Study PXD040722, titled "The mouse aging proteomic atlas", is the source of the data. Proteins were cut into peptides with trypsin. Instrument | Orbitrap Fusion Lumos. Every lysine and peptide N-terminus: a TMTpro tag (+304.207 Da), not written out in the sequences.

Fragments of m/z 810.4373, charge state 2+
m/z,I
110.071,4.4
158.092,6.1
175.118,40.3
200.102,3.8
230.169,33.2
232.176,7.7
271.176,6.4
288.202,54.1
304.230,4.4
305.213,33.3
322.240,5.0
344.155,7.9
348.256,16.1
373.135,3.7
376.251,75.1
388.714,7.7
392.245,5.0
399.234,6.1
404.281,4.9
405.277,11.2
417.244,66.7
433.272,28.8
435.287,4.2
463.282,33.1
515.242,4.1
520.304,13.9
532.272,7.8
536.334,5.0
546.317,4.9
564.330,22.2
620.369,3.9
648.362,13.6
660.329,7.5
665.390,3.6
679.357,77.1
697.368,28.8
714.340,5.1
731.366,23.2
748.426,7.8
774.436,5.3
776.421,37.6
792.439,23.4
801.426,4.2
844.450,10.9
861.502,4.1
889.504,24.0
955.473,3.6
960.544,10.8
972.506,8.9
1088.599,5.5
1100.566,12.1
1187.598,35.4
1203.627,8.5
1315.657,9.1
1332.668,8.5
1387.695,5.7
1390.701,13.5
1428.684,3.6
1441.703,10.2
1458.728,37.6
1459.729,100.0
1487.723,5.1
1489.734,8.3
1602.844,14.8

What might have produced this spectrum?
1) QSQQIAQDELR [confident]

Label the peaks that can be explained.
175.12,y1
288.20,y2
417.24,y3
532.27,y4
660.33,y5
731.37,y6
844.45,y7
972.51,y8
1100.57,y9
1187.60,y10
433.27,b1
520.30,b2
648.36,b3
776.42,b4
889.50,b5
960.54,b6
1088.60,b7
1203.63,b8
1332.67,b9
158.09,y1-NH3
271.18,y2-NH3
399.23,y3-H2O
515.24,y4-NH3
714.34,y6-NH3
405.28,a1
620.37,a3
748.43,a4
801.43,prec-H2O++
200.10,AQ internal
344.16,SQQ internal
373.14,QDE internal
305.21,cleaved tag

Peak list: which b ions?
b1, b2, b3, b4, b5, b6, b7, b8 and b9.